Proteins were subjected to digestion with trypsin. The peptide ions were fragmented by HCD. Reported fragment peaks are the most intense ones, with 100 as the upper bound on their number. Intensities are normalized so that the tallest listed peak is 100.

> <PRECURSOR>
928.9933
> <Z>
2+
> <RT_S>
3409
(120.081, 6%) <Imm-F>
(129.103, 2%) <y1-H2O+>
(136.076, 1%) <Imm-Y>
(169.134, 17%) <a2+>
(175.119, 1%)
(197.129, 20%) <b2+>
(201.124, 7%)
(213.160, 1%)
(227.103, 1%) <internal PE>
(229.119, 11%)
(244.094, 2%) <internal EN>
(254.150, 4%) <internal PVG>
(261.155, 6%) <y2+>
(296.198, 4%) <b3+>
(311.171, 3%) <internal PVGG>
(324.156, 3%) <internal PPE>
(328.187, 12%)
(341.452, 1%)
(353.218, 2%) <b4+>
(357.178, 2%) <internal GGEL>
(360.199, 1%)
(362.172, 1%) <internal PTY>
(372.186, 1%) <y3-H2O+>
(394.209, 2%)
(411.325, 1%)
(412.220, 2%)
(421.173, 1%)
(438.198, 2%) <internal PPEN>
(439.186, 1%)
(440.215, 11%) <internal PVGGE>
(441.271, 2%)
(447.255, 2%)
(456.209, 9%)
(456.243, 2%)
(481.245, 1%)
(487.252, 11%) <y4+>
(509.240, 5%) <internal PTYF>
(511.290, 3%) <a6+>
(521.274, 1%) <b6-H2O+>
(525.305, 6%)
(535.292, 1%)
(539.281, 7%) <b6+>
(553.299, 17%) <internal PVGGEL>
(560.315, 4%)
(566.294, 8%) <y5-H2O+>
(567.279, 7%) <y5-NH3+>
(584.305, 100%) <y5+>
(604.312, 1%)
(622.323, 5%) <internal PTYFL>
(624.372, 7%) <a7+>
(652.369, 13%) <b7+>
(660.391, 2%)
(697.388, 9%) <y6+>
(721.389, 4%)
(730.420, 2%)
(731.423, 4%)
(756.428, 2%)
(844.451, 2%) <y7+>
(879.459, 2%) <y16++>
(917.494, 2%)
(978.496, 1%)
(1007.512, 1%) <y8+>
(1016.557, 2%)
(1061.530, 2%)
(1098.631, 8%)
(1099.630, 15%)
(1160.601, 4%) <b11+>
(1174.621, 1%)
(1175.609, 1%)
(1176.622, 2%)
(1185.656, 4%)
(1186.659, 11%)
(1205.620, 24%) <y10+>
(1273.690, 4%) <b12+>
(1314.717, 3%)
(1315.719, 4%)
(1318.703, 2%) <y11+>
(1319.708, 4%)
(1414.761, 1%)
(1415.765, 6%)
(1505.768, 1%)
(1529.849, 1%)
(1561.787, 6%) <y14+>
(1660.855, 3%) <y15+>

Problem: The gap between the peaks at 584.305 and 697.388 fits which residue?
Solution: The peaks are 113.083 apart, matching leucine or isoleucine (L/I) with residue mass 113.084.

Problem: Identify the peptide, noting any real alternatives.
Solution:
1) VPVGGELPTYFLPPENK (0.99)

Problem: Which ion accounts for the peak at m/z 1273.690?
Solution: m/z 1273.690, ion b12+, the first 12 residues (VPVGGELPTYFL), charge 1+.

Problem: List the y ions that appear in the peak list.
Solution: y2, y4, y5, y6, y7, y8, y10, y11, y14, y15 and y16.

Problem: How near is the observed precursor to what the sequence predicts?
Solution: By calculation the m/z is 928.9933, which means an error of 0.0 ppm.

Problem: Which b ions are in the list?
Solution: b2, b3, b4, b6, b7, b11 and b12.